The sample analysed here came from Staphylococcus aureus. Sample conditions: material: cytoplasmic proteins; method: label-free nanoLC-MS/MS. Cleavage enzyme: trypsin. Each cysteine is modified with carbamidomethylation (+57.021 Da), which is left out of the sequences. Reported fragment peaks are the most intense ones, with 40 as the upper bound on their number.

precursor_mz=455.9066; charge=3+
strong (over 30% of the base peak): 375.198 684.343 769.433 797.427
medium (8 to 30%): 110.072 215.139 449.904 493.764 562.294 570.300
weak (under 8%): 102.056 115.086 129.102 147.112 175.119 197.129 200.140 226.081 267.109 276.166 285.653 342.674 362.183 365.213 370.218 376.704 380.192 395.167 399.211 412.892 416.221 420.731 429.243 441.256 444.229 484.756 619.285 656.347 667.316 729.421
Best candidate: EIHEQPAVMRR (99%)
Mods: none
Chemical formula: C57H96N20O17S
Error: -0.2 ppm
Bonds covered: 6 of 10
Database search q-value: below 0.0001
From protein: Glutamine--fructose-6-phosphate aminotransferase [isomerizing] (glmS, P64227)
Residues whose order the peaks leave open: P6-R10
Annotated peaks: a1+ (102.056), imm(H) (110.072), y1+ (175.119), a2+ (215.139), b3-H2O+ (362.183), y6++ (365.213), y9+++ (375.198), b3+ (380.192), internal HEQ (395.167), y10+++ (412.892), y7-NH3++ (420.731), y7++ (429.243), parent-H2O+++ (449.904), y8-H2O++ (484.756), y8++ (493.764), y9++ (562.294), b5-H2O+ (619.285), y6+ (729.421)